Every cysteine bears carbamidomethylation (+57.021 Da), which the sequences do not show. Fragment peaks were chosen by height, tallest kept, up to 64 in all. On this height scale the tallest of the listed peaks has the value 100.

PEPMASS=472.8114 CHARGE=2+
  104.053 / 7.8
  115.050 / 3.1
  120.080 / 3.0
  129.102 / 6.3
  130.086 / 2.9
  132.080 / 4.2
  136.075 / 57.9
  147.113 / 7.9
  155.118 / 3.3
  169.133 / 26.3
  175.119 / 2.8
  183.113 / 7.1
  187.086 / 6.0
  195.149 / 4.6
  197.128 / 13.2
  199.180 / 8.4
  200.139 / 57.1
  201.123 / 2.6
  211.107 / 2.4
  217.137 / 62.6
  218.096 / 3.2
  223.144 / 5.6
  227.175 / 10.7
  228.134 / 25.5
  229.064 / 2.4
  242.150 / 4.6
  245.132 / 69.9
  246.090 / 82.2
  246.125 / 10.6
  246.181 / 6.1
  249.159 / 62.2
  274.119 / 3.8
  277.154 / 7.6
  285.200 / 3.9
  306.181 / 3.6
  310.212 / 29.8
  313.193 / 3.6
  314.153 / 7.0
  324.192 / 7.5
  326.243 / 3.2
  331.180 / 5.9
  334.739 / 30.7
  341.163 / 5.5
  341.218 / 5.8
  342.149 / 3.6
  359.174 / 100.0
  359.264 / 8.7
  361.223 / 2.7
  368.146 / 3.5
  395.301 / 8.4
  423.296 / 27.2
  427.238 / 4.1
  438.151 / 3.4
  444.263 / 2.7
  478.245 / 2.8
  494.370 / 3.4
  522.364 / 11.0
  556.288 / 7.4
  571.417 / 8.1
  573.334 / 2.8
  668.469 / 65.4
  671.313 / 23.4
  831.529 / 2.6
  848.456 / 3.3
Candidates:
- LYPVLLVK (99%)
Modified residues: none | Formula: C48H81N9O10 | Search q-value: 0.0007 | Protein match: Large ribosomal subunit protein mL55 (MRPL55, Q7Z7F7) | Protein's organism: Homo sapiens | Order not fixed by the main ion series: V4-L5
Peaks accounted for:
- 147.113: y1+ +K
- 246.181: y2+ +V
- 359.264: y3+ +L
- 571.417: y5+ +VL
- 668.469: y6+ +P
- 334.739: y6++
- 831.529: y7+ +Y
- 277.154: b2+ +LY
- 129.102: y1-H2O+
- 130.086: y1-NH3+
- 249.159: a2+
- 310.212: int. PVL
- 326.243: int. VLL
- 423.296: int. PVLL
- 522.364: int. PVLLV
- 136.075: imm Y

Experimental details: The sample material stems from Homo sapiens. Experimental condition: material: retinal pigment epithelium, organelle-enriched fraction; clinical group: no AMD (Minnesota Grading System stage 1). Proteins were digested with trypsin. Acquisition instrument: Orbitrap Fusion Lumos.